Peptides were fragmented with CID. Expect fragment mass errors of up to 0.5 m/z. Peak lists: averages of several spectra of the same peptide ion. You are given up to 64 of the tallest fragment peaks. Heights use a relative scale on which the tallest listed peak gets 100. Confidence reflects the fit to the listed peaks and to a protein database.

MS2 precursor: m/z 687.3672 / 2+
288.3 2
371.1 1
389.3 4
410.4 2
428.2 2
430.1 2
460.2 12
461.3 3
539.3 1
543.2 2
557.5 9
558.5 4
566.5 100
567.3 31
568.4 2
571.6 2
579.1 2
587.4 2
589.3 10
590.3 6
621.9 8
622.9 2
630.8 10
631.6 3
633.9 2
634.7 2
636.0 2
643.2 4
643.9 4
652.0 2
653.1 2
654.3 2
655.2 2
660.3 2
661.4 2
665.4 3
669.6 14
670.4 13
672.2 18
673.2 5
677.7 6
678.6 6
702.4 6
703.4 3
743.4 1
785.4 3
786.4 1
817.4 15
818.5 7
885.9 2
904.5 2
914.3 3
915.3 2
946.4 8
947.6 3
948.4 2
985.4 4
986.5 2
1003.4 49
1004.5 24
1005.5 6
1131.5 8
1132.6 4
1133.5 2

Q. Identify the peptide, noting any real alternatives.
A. LEKGEDLEATIR
Confidence in the match: 99%

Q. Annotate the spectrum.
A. 389.3: y3, 428.2: b4, 460.2: y4, 461.3: y4 iso1, 557.5: y10-18^2, 566.5: y10^2, 589.3: y5, 621.9: y11-18^2, 630.8: y11^2, 654.3: b6-18, 655.2: b6-17, 672.2: b6, 673.2: b6 iso1, 702.4: y6, 703.4: y6 iso1, 785.4: b7, 786.4: b7 iso1, 817.4: y7, 818.5: y7 iso1, 914.3: b8, 915.3: b8 iso1, 946.4: y8, 947.6: y8 iso1, 1003.4: y9, 1004.5: y9 iso1, 1131.5: y10, 1132.6: y10 iso1

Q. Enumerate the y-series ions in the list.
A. y3, y4, y5, y6, y7, y8, y9, y10 and y11.